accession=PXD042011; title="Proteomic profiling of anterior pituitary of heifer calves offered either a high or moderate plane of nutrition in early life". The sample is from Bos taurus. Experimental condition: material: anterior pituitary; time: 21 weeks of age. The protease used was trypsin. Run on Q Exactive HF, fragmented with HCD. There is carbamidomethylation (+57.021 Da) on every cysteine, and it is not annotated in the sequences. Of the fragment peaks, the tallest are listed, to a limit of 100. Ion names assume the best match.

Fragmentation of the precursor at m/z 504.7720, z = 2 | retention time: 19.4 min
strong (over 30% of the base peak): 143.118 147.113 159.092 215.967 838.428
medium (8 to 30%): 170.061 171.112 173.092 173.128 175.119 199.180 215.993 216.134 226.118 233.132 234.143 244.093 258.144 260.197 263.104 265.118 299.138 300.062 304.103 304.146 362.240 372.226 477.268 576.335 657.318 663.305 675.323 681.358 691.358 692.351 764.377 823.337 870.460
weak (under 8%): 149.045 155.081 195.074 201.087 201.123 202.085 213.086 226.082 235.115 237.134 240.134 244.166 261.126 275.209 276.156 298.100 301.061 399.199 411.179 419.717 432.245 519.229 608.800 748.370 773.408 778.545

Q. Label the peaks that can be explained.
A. 147.113 y(1), 275.209 y(2), 362.240 y(3), 477.268 y(4), 576.335 y(5), 691.358 y(6), 838.428 y(7), 419.717 y(7)^2, 171.112 b(2), 143.118 a(2)

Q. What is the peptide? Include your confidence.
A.
1. AVFDVDSKK (near certain, 99%)

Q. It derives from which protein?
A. Succinyl-CoA:3-ketoacid-coenzyme A transferase (OXCT1, A0A3Q1LIX4), residues 474 to 482.